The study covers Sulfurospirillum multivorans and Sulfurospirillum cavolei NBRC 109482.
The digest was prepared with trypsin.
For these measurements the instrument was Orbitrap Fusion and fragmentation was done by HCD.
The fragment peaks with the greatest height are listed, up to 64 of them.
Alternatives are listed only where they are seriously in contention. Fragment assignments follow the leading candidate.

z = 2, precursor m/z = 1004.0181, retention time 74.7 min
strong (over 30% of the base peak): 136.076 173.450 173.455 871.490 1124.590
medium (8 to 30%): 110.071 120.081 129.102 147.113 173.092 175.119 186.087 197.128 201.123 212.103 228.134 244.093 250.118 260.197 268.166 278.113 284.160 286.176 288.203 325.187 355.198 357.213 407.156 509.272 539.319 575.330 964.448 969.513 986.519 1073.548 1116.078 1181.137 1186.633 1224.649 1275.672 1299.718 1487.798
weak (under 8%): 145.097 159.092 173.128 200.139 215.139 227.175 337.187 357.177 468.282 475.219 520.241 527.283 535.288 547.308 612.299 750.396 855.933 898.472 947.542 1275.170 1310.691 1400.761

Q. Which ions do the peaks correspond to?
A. y1-H2O at 129.102; imm Y at 136.076; y1 at 147.113; a2 at 250.118; y2 at 260.197; internal IAT-H2O at 268.166; b2 at 278.113; internal IAT at 286.176; internal PNI at 325.187; internal NEL at 357.177; y3-H2O at 357.213; b3 at 407.156; b4 at 520.241; y5 at 547.308; internal PNIATD at 612.299; y8 at 871.490; y9 at 986.519; y10 at 1073.548; y11 at 1186.633; y12 at 1299.718; y13 at 1400.761; y14 at 1487.798

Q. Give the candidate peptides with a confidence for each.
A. YNELSTLLSDPNIATDIK
Est. probability: 0.99

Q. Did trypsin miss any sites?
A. Zero.

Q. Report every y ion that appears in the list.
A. y1, y2, y5, y8, y9, y10, y11, y12, y13 and y14.

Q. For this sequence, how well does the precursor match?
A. Calc. m/z 1004.0177, error +0.4 ppm.